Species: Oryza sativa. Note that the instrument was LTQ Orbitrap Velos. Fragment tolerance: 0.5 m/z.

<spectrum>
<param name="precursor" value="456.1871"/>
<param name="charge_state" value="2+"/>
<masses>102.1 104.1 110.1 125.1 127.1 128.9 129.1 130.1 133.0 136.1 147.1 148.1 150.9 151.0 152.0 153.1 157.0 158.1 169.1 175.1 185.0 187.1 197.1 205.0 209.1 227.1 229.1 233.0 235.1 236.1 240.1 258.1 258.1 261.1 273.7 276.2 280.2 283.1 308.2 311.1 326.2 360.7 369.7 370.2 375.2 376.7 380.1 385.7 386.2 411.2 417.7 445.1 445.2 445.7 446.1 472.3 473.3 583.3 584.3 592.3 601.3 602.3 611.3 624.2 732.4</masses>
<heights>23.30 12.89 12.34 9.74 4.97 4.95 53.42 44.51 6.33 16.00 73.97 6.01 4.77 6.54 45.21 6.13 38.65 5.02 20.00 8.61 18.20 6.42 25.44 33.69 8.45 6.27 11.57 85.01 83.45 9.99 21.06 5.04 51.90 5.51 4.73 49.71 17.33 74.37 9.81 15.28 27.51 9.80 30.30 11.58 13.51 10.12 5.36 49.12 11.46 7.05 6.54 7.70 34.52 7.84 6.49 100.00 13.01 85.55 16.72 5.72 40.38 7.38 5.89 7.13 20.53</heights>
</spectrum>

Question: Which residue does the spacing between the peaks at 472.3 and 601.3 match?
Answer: The distance between the peaks is 129.0, which fits the residue mass of glutamate (E), 129.0.

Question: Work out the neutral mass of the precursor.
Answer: Applying (m/z − 1.00728) × 2 yields 910.360 Da.

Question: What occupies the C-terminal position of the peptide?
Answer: Lysine, symbol K.

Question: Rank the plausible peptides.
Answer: ET(ph)EPIDK
How sure: 90%

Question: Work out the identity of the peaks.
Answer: 147.1 [y1 +K], 375.2 [y3 +ID], 472.3 [y4 +P], 601.3 [y5 +E], 311.1 [b2 +ET(ph)], 129.1 [y1-H2O], 102.1 [a1], 283.1 [a2], 473.3 [y4 M+1], 602.3 [y5 M+1]

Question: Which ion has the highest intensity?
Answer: The ion y4 accounts for m/z 472.3: the last 4 residues (PIDK), charge 1+.